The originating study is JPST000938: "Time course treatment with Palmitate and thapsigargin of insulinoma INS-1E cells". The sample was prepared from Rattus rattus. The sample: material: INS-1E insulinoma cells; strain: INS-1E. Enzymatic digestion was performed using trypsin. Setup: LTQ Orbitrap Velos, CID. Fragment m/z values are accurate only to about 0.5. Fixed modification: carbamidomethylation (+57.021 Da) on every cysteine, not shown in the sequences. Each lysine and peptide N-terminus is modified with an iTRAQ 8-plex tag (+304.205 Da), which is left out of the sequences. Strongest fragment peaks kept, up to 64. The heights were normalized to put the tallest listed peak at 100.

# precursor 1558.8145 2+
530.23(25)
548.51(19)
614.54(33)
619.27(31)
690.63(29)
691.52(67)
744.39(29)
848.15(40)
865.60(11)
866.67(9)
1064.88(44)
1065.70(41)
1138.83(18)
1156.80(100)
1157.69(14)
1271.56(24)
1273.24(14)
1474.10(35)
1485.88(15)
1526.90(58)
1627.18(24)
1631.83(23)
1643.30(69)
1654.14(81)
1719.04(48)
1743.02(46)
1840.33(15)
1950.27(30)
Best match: DQAVFPQNGLVVSSVDVQSVEPVDQR, 0.90
Modified residues: only the fixed ones
Chemical formula: C128[13C]7H218N37[15N]O46
Error: +1.7 ppm
Matched intensity: 31%
Bonds covered: 6 of 25
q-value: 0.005
Measured neutral mass: 3115.614 Da
Residues the ladder does not order: D1-Q2, A3-F5, P6-L10, V12-D16, V17-E21, P22-R26
What each peak is:
548.51,b(2)
614.54,y(5)
690.63,a(4)
865.60,b(5)
1138.83,y(10)-H2O
1156.80,y(10)
1157.69,y(10) isotope
1474.10,b(11)
1743.02,y(16)